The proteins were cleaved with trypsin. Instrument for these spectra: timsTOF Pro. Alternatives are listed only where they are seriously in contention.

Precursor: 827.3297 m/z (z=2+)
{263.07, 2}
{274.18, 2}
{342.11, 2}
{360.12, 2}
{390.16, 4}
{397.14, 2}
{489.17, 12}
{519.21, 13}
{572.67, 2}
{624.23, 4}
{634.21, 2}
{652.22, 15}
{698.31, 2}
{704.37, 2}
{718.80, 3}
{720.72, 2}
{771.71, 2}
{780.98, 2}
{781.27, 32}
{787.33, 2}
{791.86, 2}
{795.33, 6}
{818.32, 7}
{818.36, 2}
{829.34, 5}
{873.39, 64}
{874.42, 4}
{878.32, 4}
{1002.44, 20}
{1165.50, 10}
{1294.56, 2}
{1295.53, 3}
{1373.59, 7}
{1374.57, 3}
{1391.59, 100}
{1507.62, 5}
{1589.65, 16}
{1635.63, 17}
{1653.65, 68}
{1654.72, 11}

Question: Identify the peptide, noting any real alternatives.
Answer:
1. M(ox)DPEYEPDEEEVR (prob. 0.99)

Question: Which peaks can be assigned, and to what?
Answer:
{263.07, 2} b2
{274.18, 2} y2
{342.11, 2} b3-H2O
{360.12, 2} b3
{390.16, 4} PEY internal
{397.14, 2} ?
{489.17, 12} b4
{519.21, 13} PEYE internal
{572.67, 2} ?
{624.23, 4} a5
{634.21, 2} b5-H2O
{652.22, 15} b5
{698.31, 2} ?
{704.37, 2} ?
{718.80, 3} ?
{720.72, 2} ?
{771.71, 2} ?
{780.98, 2} ?
{781.27, 32} b6
{787.33, 2} ?
{791.86, 2} ?
{795.33, 6} precursor-CH4SO(2+)
{818.32, 7} precursor-H2O(2+)
{818.36, 2} ?
{829.34, 5} ?
{873.39, 64} y7
{874.42, 4} ?
{878.32, 4} b7
{1002.44, 20} y8
{1165.50, 10} y9
{1294.56, 2} y10
{1295.53, 3} ?
{1373.59, 7} y11-H2O
{1374.57, 3} y11-NH3
{1391.59, 100} y11
{1507.62, 5} ?
{1589.65, 16} ?
{1635.63, 17} ?
{1653.65, 68} precursor
{1654.72, 11} ?

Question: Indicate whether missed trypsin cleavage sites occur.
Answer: There are none.

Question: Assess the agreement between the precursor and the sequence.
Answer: Compared with the calculated m/z (827.3329), the error amounts to -3.8 ppm.